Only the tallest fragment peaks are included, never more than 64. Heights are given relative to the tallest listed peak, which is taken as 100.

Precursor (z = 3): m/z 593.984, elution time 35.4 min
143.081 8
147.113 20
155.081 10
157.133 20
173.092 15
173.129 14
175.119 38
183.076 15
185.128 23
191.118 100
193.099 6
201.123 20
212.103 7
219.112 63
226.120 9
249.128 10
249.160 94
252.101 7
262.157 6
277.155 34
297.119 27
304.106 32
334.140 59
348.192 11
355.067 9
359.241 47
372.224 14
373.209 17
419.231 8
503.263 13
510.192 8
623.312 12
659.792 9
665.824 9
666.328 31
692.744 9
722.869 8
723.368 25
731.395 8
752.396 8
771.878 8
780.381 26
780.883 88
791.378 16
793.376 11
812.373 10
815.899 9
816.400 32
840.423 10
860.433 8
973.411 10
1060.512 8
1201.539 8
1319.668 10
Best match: YIAIASTTVETKEPEK, 0.90
Formula: C79H130N18O28
Calculated mass: 1778.9302 Da
Explained intensity: 19%
Cleavages seen: 7 of 15
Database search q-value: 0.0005
Protein match: Rab GDP dissociation inhibitor beta (GDI2, P50397)
Location: 349-364
Organism: Bos taurus
Precursor neutral mass: 1778.930 Da
Order not shown by the fragments: Y1-I2, A5-V9, T11-E13, P14-E15
Interpreted peaks:
y1	147.113
a2	249.160
b2	277.155
b3	348.192
y3	373.209
y6	731.395
y14²⁺	752.396
y7	860.433
y12	1319.668

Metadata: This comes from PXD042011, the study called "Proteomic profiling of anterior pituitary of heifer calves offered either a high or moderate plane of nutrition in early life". In terms of species, the sample is from Bos taurus. Conditions of this sample: material: anterior pituitary; time: 21 weeks of age. Digestion: trypsin. Precursors were fragmented using HCD; instrument: Q Exactive HF.